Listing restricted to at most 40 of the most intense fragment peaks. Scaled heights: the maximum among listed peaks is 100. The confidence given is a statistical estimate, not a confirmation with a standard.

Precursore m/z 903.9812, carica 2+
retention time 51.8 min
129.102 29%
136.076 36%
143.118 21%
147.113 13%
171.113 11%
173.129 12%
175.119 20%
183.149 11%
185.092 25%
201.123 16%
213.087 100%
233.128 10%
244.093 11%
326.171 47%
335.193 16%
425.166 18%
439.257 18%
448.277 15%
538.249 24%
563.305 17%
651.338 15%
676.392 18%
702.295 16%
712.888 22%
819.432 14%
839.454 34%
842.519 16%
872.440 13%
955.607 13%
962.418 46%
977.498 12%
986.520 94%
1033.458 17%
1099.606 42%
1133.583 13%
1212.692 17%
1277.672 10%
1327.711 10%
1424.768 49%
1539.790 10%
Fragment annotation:
y(1): 147.113
y(3): 335.193
y(4): 448.277
y(5): 563.305
y(6): 676.392
y(7): 839.454
y(8): 986.520
y(9): 1099.606
y(10): 1212.692
y(11): 1327.711
y(12): 1424.768
y(12)^2+: 712.888
y(13): 1539.790
b(2): 171.113
y(1)-18: 129.102
a(2): 143.118
internal-IS-28: 173.129
internal-PD-28: 185.092
internal-IS: 201.123
internal-PD: 213.087
internal-LPD: 326.171
internal-PDPD: 425.166
internal-PDLI: 439.257
internal-PDPDL: 538.249
internal-PDPDLI: 651.338
imm. Y: 136.076
Likeliest peptide: GLPDPDLIFYLDISTK (confidence 99%)
Molecular formula: C85H131N17O26
Monoisotopic mass: 1805.9451 Da
Error: +1.5 ppm
Intensity explained: 77%
Cleavages seen: 13 of 15
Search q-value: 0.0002

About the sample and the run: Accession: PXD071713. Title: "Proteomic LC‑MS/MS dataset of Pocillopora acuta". The sample is from Pocillopora acuta. Sample conditions: material: whole larvae (pool of 10); time: stage 4 settler. Proteolysis was carried out with trypsin. Instrument: Q Exactive HF (fragmentation by HCD).